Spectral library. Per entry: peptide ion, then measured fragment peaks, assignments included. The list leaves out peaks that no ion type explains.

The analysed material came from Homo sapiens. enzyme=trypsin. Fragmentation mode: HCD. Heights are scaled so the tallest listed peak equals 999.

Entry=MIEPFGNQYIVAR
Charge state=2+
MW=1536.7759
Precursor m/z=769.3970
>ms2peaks
120.081 Th / 382 [F immonium]
136.076 Th / 185 [Y immonium]
172.072 Th / 60 [internal-GN]
175.119 Th / 254 [y1]
217.137 Th / 999 [a2]
243.135 Th / 59 [internal-IE]
245.131 Th / 273 [b2]
246.157 Th / 128 [y2]
302.150 Th / 59 [internal-PFG]
345.223 Th / 133 [y3]
458.308 Th / 127 [y4]
582.815 Th / 132 [y10 2+]
621.372 Th / 131 [y5]
749.436 Th / 81 [y6]
863.474 Th / 59 [y7]
920.494 Th / 313 [y8]
1067.567 Th / 187 [y9]
1164.618 Th / 509 [y10]
1293.672 Th / 89 [y11]
$$$$
Estimated confidence: 99%

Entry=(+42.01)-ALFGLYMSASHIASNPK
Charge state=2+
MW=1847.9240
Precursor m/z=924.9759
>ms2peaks
120.082 Th / 171 [F immonium]
136.076 Th / 33 [Y immonium]
227.140 Th / 216 [b2]
244.166 Th / 89 [y2]
261.160 Th / 40 [internal-LF]
318.182 Th / 62 [internal-LFG]
374.208 Th / 270 [b3]
431.231 Th / 999 [b4]
516.282 Th / 100 [y5]
544.315 Th / 290 [b5]
653.320 Th / 84 [y12 2+]
707.379 Th / 78 [b6]
738.365 Th / 59 [y14 2+]
853.464 Th / 55 [y8]
1011.533 Th / 241 [y10]
1142.575 Th / 300 [y11]
1305.634 Th / 397 [y12]
$$$$
Estimated confidence: 99%